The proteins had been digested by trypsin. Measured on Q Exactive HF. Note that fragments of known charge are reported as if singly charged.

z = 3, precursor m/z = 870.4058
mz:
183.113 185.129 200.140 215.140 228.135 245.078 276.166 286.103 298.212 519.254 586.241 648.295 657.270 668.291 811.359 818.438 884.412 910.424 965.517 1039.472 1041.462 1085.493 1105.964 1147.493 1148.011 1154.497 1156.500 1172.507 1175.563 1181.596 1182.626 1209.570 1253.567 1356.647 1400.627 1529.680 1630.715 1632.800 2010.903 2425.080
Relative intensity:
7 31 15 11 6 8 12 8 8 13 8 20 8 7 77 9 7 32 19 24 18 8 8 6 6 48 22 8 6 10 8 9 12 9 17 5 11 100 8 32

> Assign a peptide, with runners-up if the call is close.
ALLTEADAGHTEFVDEVYENETR 99%

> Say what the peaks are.
| m/z | ion |
|---|---|
| 276.17 | y2 |
| 519.25 | y4 |
| 648.30 | y5 |
| 811.36 | y6 |
| 910.42 | y7 |
| 1039.47 | y8 |
| 1154.50 | y9 |
| 1253.57 | y10 |
| 1400.63 | y11 |
| 1529.68 | y12 |
| 1630.72 | y13 |
| 1041.46 | y18²⁺ |
| 1105.96 | y19²⁺ |
| 1156.50 | y20²⁺ |
| 2425.08 | y21 |
| 185.13 | b2 |
| 298.21 | b3 |
| 1209.57 | b12 |
| 1356.65 | b13 |
| 1147.49 | y20-H2O²⁺ |
| 215.14 | int LT |
| 245.08 | int DE |

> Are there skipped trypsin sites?
Count: 0.